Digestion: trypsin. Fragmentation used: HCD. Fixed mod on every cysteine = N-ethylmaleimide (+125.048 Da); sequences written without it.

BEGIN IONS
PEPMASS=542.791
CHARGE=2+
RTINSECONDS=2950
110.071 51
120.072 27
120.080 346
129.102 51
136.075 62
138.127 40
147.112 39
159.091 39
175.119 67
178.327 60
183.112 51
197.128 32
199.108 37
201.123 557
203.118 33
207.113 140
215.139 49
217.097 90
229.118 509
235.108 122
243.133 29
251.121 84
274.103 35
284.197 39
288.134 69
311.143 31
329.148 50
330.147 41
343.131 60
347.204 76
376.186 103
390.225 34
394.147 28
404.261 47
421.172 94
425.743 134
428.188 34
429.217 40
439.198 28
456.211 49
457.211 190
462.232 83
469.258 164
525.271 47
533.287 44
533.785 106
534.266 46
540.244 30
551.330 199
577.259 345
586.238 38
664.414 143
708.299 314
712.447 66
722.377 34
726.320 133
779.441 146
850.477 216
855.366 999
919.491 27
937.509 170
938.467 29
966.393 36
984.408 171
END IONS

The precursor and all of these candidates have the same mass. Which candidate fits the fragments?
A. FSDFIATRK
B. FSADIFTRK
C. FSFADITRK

It is B, FSADIFTRK.

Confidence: very strong, 99%
Marked peaks: 120.08 imm F, 850.48 y7+, 551.33 y4+, 937.51 y8+, 469.26 y8++, 779.44 y6+, 664.41 y5+, 207.11 a2+, 425.74 y7++, 235.11 b2+, 533.79 parent-H2O++, 376.19 DIF internal, 421.17 b4+, 217.10 b2-H2O+, 288.13 b3-H2O+, 129.10 y1-H2O+, 404.26 y3+, 147.11 y1+, 274.10 SAD internal, 390.23 y6++, 938.47 b8+, 919.49 y8-H2O+